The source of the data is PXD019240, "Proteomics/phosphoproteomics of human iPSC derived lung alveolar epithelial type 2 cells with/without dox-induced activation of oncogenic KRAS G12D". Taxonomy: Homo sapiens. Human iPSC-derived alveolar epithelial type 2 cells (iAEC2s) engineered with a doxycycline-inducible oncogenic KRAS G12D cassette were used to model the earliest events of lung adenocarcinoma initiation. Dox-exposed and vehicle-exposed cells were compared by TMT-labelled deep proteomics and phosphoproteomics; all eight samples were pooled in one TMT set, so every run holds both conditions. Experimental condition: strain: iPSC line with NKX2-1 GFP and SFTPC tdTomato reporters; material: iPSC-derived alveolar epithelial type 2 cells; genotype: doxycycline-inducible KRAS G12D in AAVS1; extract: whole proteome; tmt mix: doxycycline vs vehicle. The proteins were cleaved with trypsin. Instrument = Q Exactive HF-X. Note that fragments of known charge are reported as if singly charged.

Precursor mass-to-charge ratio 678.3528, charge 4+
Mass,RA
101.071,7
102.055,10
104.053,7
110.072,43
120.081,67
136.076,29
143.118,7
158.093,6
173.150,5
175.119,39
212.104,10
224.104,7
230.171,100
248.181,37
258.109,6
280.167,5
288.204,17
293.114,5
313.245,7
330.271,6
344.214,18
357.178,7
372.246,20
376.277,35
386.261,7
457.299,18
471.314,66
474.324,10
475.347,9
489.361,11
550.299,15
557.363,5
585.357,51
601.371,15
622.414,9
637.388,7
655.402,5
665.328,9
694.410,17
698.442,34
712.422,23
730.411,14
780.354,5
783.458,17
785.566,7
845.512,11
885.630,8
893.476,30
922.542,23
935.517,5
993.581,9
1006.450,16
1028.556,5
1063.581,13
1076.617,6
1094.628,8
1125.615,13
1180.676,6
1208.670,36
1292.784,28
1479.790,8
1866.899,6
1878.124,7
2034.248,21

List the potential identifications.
{"[TMT6plex]-NLQLFMENK[TMT6plex]QPEDDLFDR": "very high"}

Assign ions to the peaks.
230.17 = cleaved tag, 120.08 = Imm-F, 585.36 = b3, 175.12 = y1, 698.44 = b4, 712.42 = int K[TMT6plex]QPE, 457.30 = b2, 344.21 = b1, 1006.45 = y8, 550.30 = y4, 845.51 = b5, 102.06 = Imm-E, 665.33 = y5, 104.05 = Imm-M, 101.07 = Imm-Q, 158.09 = y1-NH3, 780.35 = y6, 557.36 = a3

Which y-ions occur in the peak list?
y1, y4, y5, y6 and y8.

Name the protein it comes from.
DNA topoisomerase 1 (TOP1, P11387), residues 550 to 567.

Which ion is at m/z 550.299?
m/z 550.299 is due to y4, that is, the last 4 residues (LFDR), charge 1+.